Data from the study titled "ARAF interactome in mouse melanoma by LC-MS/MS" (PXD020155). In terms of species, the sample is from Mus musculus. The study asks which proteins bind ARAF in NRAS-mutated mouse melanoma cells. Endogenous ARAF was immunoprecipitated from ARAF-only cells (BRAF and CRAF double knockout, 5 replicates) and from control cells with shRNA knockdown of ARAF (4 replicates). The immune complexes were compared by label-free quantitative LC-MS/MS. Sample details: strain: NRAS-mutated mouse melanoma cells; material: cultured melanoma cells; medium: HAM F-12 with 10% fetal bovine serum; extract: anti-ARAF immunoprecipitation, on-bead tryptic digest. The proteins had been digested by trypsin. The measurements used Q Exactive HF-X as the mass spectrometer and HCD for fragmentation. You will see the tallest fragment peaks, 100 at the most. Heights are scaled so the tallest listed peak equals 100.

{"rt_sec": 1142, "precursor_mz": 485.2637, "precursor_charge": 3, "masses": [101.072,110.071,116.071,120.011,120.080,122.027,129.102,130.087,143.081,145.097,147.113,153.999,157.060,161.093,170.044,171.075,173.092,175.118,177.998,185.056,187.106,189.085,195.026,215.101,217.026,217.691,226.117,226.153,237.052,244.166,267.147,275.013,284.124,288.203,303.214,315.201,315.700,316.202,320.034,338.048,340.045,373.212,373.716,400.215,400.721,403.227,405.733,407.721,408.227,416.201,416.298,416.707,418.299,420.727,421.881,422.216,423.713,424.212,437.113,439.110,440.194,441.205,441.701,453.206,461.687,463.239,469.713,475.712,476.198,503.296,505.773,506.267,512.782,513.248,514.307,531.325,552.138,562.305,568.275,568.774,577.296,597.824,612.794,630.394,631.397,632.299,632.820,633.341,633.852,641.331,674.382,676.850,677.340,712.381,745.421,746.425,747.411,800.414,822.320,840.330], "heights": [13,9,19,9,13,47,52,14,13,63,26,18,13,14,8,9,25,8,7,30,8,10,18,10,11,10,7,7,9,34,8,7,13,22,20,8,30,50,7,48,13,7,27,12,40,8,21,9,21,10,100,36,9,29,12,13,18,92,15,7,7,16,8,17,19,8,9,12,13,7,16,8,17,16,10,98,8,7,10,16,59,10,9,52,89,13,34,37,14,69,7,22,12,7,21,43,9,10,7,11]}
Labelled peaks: y1 +K at 147.113; y6 at 745.421; y6++ at 373.212; y8++ +HQ at 505.773; y9++ +L at 562.305; y10++ +A at 597.824; y11++ +A at 633.341; b2 +ST at 189.085; y1-H2O at 129.102; y1-NH3 at 130.087; b2-H2O at 171.075; a2 at 161.093; imm(Q) at 101.072; imm(H) at 110.071
Potential peptides:
  STAALHQENNKIK, probability 0.90
Modified residues: none; Molecular formula: C61H104N20O21; Matched intensity: 12%; Cleavages seen: 6 of 12; Source protein: Filamin A-interacting protein 1-like (Filip1l, Q6P6L0); Location: 612-624; Taxon: Mus musculus